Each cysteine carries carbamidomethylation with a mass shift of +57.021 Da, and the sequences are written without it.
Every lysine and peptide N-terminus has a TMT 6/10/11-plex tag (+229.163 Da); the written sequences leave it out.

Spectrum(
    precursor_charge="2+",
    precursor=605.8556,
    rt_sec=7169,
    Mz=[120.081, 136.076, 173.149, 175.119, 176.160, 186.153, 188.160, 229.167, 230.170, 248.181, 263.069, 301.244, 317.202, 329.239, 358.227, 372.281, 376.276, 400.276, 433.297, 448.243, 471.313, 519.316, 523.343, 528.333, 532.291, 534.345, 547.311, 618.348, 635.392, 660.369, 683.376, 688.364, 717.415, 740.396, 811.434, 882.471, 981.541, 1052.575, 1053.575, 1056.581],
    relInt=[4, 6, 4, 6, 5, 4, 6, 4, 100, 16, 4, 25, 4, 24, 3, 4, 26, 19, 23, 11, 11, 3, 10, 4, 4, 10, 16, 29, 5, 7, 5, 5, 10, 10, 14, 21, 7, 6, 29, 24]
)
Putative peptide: VAAGCFK
Estimated probability: 99%
PTMs: only the fixed ones
Molecular formula: C49[13C]8H93N11[15N]2O13S
Monoisotopic mass: 1209.6946 Da
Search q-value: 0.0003
Order not shown by the fragments: none
Ions assigned: y1 376.276, y2 523.343, y3 683.376, y4 740.396, y5 811.434, y6 882.471, b1 329.239, b2 400.276, b3 471.313, b4 528.333, b5 688.364, a1 301.244, a2 372.281, a5 660.369, F immonium 120.081, intact tag 230.170

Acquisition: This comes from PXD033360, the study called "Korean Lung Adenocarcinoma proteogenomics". The sample is from Homo sapiens. Proteogenomic study of lung adenocarcinoma in never-smokers lacking EGFR and ALK alterations, integrating genome, transcriptome and TMT-based proteome and phosphoproteome of tumors and adjacent normal tissue. Tumors were classified into proliferation, immune, angiogenesis and metabolism subgroups with distinct outcomes. Each run is one high-pH fraction of a TMT 10-plex set mixing several patients' samples. Recorded for this sample: material: lung tissue; clinical group: never-smoker lung adenocarcinoma without EGFR or ALK alteration; extract: tryptic peptides, high-pH reversed-phase fraction, global proteome; fraction: 18. Enzymatic digestion was performed using trypsin. The fragmentation method was HCD, and the measurements were made on Q Exactive.